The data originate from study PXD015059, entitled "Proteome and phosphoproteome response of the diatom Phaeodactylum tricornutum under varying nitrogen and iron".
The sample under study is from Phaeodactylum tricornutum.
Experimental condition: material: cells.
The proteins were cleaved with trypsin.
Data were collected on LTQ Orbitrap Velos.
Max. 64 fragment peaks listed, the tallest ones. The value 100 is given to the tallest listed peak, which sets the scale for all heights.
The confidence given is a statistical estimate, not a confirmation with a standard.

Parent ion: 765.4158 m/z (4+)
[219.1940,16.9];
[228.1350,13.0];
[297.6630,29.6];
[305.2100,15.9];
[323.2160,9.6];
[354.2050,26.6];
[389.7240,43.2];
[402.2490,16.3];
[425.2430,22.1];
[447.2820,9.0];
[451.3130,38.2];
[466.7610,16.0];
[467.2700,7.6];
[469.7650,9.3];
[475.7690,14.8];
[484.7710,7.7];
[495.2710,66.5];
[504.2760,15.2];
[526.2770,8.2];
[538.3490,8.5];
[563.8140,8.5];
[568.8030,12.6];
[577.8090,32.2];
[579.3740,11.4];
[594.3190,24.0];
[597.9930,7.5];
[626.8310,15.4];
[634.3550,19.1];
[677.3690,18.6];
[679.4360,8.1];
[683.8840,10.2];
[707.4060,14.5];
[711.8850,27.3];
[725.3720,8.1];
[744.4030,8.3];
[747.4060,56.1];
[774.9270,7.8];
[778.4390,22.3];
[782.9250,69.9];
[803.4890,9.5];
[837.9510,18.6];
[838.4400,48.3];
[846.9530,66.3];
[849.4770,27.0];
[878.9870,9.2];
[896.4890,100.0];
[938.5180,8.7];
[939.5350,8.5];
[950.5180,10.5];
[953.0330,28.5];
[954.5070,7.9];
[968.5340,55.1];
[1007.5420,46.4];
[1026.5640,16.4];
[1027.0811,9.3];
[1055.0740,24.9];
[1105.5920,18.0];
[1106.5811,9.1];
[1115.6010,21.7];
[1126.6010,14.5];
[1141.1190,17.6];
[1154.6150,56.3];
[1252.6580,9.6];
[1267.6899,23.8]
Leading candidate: [+304.2054]-AAM[+15.9949]LAATGFIVQAAGIHFPGM[+31.9898]LSK[+304.2054]
Confidence: fairly high
Alternative assignments: nothing close
Modified residues: an iTRAQ 8-plex tag on the N-terminus, oxidation on M3, dioxidation on M21 and an iTRAQ 8-plex tag on K24 | Calculated monoisotopic mass: 3057.6605 Da | Error: -8.6 ppm | Bond coverage: 18 of 23 | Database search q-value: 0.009 | Neutral mass: 3057.634 Da | Residues the ladder does not order: A1-A2, G15-I16, P19-L22
Labelled peaks:
- internal-VQ, 228.1350
- intact tag, 305.2100
- b2, 447.2820
- y1, 451.3130
- y6-H2O++, 475.7690
- y6++, 484.7710
- internal-IHFP, 495.2710
- y2, 538.3490
- b3, 594.3190
- y14+++, 597.9930
- y8++, 626.8310
- b4, 707.4060
- y10++, 711.8850
- y11++, 747.4060
- b5, 778.4390
- y12++, 782.9250
- y13-H2O++, 837.9510
- y13-NH3++, 838.4400
- y13++, 846.9530
- b6, 849.4770
- y14++, 896.4890
- b7, 950.5180
- y15++, 953.0330
- y6, 968.5340
- b8, 1007.5420
- y16++, 1026.5640
- y17++, 1055.0740
- y18++, 1105.5920
- y7, 1115.6010
- y19++, 1141.1190
- b9, 1154.6150
- y8, 1252.6580
- b10, 1267.6899